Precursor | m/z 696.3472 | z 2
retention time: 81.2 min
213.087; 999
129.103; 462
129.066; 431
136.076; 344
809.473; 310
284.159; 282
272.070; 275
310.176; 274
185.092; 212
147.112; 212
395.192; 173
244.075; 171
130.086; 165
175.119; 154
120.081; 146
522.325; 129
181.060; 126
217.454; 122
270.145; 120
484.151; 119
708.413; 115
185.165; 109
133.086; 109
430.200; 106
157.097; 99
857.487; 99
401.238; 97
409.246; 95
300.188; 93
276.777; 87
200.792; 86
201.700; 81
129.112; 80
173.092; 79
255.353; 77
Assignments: 129.103 y1-H2O, 136.076 imm. Y, 809.473 y7, 272.070 b2, 310.176 y2, 147.112 y1, 244.075 a2, 130.086 y1-NH3, 522.325 y4, 484.151 b4, 401.238 int(TSVL), 409.246 y3
Call: (pyro)-QC(cam)PDVTSVLVYK - 99%
PTMs: cyclisation to pyroglutamate on the N-terminus and carbamidomethylation on C2 | Theoretical neutral mass: 1390.6803 Da | Error: -0.3 ppm | Matched intensity: 40% | Protein: Acetyl-coenzyme A synthetase (KXV57_006713, A0A9P8NRX9) | Organism: Aspergillus fumigatus

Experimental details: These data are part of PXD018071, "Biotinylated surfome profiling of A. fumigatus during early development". Organism of origin: Aspergillus fumigatus CEA10. Conditions of this sample: strain: CEA10; extract: SDS buffer extract. The digest was prepared with trypsin. What were the spectra measured on? Q Exactive HF.